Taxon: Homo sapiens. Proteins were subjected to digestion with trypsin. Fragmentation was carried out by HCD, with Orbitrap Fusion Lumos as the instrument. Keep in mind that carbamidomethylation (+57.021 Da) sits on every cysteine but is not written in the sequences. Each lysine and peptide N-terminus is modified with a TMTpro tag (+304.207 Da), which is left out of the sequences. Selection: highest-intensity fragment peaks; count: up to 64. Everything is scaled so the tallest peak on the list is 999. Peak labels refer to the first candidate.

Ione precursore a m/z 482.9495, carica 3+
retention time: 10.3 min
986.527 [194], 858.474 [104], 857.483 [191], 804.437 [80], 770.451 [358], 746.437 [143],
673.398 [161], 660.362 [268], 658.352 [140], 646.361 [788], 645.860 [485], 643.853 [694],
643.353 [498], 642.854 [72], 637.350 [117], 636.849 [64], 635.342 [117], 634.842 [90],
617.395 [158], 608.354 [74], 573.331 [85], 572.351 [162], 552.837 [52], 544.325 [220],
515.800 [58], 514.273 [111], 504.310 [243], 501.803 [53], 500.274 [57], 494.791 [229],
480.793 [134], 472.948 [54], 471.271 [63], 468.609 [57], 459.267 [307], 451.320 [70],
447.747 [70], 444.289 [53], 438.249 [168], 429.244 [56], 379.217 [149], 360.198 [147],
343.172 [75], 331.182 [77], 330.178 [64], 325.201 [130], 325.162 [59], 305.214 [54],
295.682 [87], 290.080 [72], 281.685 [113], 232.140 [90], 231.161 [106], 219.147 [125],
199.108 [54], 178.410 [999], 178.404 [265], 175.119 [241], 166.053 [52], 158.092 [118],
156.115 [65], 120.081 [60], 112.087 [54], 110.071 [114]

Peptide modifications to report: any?
No modifications to list.

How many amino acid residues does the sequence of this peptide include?
The peptide is 10 residues long.

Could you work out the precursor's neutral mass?
That works out to 1445.827 Da: (m/z − 1.00728) × 3.

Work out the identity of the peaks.
immonium R-NH3	112.087
y(1)-NH3	158.092
y(1)	175.119
b(1)++	231.161
y(2)	232.140
b(2)++	295.682
intact tag	305.214
y(3)-NH3	343.172
y(3)	360.198
y(8)++	429.244
b(5)++	438.249
y(4)	459.267
b(6)++	494.791
b(7)++	544.325
y(5)	572.351
b(2)-NH3	573.331
b(8)++	608.354
b(3)-NH3	660.362
y(6)	673.398
y(7)	770.451
y(8)	857.483
y(9)	986.527

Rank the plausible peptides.
RESPTIVQGR (very strong, 99%)